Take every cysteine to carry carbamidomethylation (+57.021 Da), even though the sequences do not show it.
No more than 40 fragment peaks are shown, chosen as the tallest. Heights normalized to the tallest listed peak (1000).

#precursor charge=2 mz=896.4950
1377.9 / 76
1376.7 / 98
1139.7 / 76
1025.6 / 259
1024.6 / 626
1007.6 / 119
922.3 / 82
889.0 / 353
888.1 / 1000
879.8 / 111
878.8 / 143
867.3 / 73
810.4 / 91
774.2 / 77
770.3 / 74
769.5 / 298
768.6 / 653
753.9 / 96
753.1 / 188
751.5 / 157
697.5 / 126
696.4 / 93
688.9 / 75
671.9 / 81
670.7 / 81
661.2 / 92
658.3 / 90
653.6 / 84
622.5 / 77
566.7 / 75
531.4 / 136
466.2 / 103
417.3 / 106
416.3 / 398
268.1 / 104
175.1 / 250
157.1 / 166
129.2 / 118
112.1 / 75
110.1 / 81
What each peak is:
175.1  y1
416.3  y3
531.4  y4
1024.6  y8
1139.7  y9
768.6  b7
566.7  b10++
1376.7  b12
688.9  b12++
753.1  b13++
157.1  y1-H2O
1007.6  y8-NH3
268.1  b2-NH3
751.5  b7-NH3
622.5  b11-H2O++
129.2  a1
653.6  b6 or y11-H2O++
110.1  immonium H
417.3  y3 iso1
769.5  b7 iso1
1025.6  y8 iso1
1377.9  b12 iso1
Putative peptide: RKALAIDHLNEDQLR - very strong
Theoretical neutral mass: 1790.9751 Da
Precursor mass error: +0.2 ppm
Matched intensity: 60%
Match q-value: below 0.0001
Protein's organism: Mus musculus
Residues whose order the peaks leave open: R1-I6, H8-N10

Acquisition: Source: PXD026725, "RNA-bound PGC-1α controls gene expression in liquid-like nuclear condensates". This one is from Mus musculus. For digestion, trypsin was used. Fragment m/z values are accurate only to about 0.5.